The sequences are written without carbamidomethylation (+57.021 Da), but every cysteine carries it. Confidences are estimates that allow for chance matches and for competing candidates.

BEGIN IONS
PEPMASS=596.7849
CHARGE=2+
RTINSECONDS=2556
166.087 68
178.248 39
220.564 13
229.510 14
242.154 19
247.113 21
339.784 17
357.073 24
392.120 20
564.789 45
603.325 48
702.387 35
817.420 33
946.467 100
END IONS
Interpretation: VM[Oxidation]EDVTNVNR
Confidence in the match: 90%
Molecular formula: C47H81N15O19S
Precursor mass error: -0.1 ppm
Matched intensity: 57%
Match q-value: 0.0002
Source protein: Histone acetyltransferase type B catalytic subunit (hat-1, Q21484)
Protein positions: 2-11
Taxon: Caenorhabditis elegans
Stretches of unproven order: V1-M2, T6-R10
Labelled peaks:
b(2)+ 247.113
prec-CH4SO++ 564.789
y(5)+ 603.325
y(6)+ 702.387
y(7)+ 817.420
y(8)+ 946.467

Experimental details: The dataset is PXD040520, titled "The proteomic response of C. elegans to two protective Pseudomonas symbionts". The sample was sourced from Caenorhabditis elegans. The sample: material: whole body; genotype: wild type; treatment: Pseudomonas lurida MYb11; time: 12 h post L4 (young adult); medium: peptone-free medium plates. Cleaved with trypsin. Precursors were fragmented using HCD; instrument: Orbitrap Fusion Lumos.